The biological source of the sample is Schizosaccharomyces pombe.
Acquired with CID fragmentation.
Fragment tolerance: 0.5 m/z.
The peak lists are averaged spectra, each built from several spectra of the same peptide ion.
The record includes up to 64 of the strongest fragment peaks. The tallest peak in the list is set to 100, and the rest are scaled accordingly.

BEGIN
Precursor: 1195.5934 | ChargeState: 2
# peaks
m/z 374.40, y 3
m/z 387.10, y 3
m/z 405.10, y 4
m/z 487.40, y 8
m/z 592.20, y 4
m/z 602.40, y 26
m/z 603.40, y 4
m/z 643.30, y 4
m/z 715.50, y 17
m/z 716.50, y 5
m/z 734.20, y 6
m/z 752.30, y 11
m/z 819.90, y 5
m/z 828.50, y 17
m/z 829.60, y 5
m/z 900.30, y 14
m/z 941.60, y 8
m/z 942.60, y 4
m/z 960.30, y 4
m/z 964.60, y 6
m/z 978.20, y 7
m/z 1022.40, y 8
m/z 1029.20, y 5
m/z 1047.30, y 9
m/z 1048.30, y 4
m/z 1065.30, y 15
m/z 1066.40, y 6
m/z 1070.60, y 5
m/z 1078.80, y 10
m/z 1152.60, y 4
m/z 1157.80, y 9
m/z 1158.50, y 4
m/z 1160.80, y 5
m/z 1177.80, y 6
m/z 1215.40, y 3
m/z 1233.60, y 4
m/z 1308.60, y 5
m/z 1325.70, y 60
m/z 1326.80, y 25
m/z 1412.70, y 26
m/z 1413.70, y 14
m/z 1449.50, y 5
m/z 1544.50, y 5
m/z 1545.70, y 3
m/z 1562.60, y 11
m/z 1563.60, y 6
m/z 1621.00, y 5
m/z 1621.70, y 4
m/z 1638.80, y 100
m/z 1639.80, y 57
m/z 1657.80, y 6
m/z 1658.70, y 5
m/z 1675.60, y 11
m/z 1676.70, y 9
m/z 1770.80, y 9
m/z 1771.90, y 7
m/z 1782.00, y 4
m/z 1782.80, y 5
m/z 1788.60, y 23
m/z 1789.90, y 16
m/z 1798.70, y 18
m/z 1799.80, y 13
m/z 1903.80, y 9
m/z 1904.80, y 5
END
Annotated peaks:
- y3+, 374.40
- y4+, 487.40
- y5+, 602.40
- y6+, 715.50
- y7+, 828.50
- y8+, 941.60
- y9+, 1070.60
- y10+, 1157.80
- y12+, 1325.70
- y13+, 1412.70
- y15+, 1638.80
- y15++, 819.90
- y16+, 1798.70
- y16++, 900.30
- y17++, 964.60
- y19++, 1078.80
- b5+, 592.20
- b6+, 752.30
- b8+, 978.20
- b9+, 1065.30
- b11+, 1233.60
- b13+, 1449.50
- b14+, 1562.60
- b15+, 1675.60
- b16+, 1788.60
- b17+, 1903.80
- y12-NH3+, 1308.60
- y15-H2O+, 1621.00
- y15-NH3+, 1621.70
- b6-H2O+, 734.20
- b8-H2O+, 960.30
- b9-H2O+, 1047.30
- b11-H2O+, 1215.40
- b14-H2O+, 1544.50
- b15-H2O+, 1657.80
- b16-H2O+, 1770.80
- y5+ 13C, 603.40
- y6+ 13C, 716.50
- y7+ 13C, 829.60
- y8+ 13C, 942.60
- b9-H2O+ 13C, 1048.30
- b9+ 13C, 1066.40
- y12+ 13C, 1326.80
- y13+ 13C, 1413.70
- b14-H2O+ 13C, 1545.70
- b14+ 13C, 1563.60
- y15+ 13C, 1639.80
- b15-H2O+ 13C, 1658.70
- b15+ 13C, 1676.70
- b16-H2O+ 13C, 1771.90
- y16+ 13C, 1799.80
- b17+ 13C, 1904.80
Sequences that fit:
#1 SFIDEC[Carbamidomethyl]PESPASEIIIDIINK	0.99
Theoretical neutral mass: 2389.1723 Da | Backbone bonds with an ion: 14 of 20 | Order not fixed by the main ion series: S1-F2, I3-D4, P7-E8, P10-A11, I19-K21